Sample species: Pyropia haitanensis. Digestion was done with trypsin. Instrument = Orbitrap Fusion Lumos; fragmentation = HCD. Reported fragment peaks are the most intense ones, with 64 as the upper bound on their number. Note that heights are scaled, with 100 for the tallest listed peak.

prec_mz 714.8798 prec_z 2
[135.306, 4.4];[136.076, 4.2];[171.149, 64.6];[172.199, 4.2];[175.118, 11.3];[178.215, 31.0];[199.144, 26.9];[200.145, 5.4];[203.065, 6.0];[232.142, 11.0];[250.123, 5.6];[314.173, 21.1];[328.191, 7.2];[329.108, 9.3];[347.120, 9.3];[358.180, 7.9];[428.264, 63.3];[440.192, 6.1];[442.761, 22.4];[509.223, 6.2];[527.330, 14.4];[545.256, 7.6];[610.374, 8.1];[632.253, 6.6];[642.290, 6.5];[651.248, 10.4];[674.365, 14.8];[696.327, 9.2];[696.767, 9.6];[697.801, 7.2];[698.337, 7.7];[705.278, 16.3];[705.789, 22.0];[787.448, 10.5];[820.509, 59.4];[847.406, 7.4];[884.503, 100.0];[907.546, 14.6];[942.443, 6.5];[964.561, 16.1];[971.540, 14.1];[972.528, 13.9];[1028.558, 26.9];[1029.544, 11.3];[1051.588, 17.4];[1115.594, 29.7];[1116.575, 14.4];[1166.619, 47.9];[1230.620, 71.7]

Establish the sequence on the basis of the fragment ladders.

The precursor ion (m/z 714.8798, charge 2+) has a neutral mass of 1427.745 Da.

y series, read from the C-terminus, starting from water plus a proton (19.018):
y1 175.118: +156.100 = R
y2 232.142: +57.024 = G
y4 428.264: +196.122 = a gap, perhaps P + V
y5 527.330: +99.066 = V
y6 674.365: +147.035 = M(+15.99)
y7 787.448: +113.083 = L/I
y8 884.503: +97.055 = P
y9 971.540: +87.037 = S
y10 1028.558: +57.018 = G
y11 1115.594: +87.036 = S
y12 1230.620: +115.026 = D
Spacing between the final y ion and MH+: 198.13 = perhaps V + V

With a proton (1.007) as the starting point, the b ladder from the N-terminus reads:
b2 199.144: +198.137 = perhaps V + V
b3 314.173: +115.029 = D
b ion 545.256: +231.083 = a gap, perhaps C + Q

Reading, N- to C-terminus: (198.137 Da)DSGSPLM[+15.9949]V(196.122 Da)GR (unresolved stretches are given as masses). Any L could be I.

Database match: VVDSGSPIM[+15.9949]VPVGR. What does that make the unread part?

198.137 = VV (calculated 198.137)
196.122 = PV (calculated 196.121)
Total: 1427.744 Da calculated, 1427.745 Da from the precursor.

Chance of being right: 99%
Matched peaks:
171.15  a2
175.12  y1
199.14  b2
203.07  int DS
232.14  y2
314.17  b3
347.12  int DSGS
358.18  int PIM[+15.9949]
428.26  y4
442.76  y8(2+)
527.33  y5
545.26  b6
674.37  y6
787.45  y7
820.51  y8-64
884.50  y8
964.56  y10-64
971.54  y9
1028.56  y10
1051.59  y11-64
1115.59  y11
1166.62  y12-64
1230.62  y12